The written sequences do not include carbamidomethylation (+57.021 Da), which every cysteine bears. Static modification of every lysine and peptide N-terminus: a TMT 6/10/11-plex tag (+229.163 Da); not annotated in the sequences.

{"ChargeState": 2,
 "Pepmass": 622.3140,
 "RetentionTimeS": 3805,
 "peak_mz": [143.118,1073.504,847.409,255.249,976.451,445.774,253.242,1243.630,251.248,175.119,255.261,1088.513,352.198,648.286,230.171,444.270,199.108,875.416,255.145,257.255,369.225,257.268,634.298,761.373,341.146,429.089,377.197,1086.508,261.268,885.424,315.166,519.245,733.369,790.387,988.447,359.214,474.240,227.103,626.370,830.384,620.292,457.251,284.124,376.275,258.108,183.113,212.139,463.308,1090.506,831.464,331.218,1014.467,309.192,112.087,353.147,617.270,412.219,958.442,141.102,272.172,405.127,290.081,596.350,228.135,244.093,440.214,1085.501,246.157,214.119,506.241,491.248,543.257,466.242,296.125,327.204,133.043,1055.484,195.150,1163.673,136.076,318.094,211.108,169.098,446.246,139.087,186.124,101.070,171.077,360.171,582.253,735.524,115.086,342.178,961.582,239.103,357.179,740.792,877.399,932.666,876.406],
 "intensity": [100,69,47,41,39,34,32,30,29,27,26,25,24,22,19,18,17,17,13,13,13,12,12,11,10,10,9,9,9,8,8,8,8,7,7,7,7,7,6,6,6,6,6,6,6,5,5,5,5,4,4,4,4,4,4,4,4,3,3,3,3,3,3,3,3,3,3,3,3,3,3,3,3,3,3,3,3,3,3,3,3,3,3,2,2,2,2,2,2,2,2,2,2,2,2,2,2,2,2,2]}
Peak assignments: 175.119 (y1), 272.172 (y2), 369.225 (y3), 596.350 (y5), 885.424 (y7), 359.214 (b1), 519.245 (b2), 648.286 (b3), 761.373 (b4), 875.416 (b5), 255.145 (y2-NH3), 352.198 (y3-NH3), 466.242 (y4-NH3), 331.218 (a1), 491.248 (a2), 620.292 (a3), 1243.630 (precursor), 112.087 (imm R-NH3), 133.043 (imm C(cam)), 230.171 (intact tag)
Interpretation: ECELNPPR, probability 0.90
Modifications: only the fixed ones
Chemical formula: C49[13C]4H87N14[15N]O17S
Calculated mass: 1242.6230 Da
Bond coverage: 7 of 7
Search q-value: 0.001
Protein: Acyl-CoA dehydrogenase family member 11-like (A0A3Q2CU91)
Protein's organism: Cyprinodon variegatus
Neutral mass: 1242.613 Da
Order not shown by the fragments: none

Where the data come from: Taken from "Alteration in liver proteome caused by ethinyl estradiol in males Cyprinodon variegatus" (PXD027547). The sample originates from Cyprinodon variegatus. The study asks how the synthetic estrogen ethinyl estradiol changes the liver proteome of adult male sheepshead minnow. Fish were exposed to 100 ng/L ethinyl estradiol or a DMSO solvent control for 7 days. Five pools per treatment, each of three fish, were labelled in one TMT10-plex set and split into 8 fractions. The sample: run type: fraction series; material: liver; sex: male; TMT mix: 5 ethinyl estradiol 100 ng/L pools and 5 solvent control (DMSO) pools; time: 7 days exposure. Proteolysis was carried out with trypsin. Instrument of acquisition: LTQ Orbitrap Elite.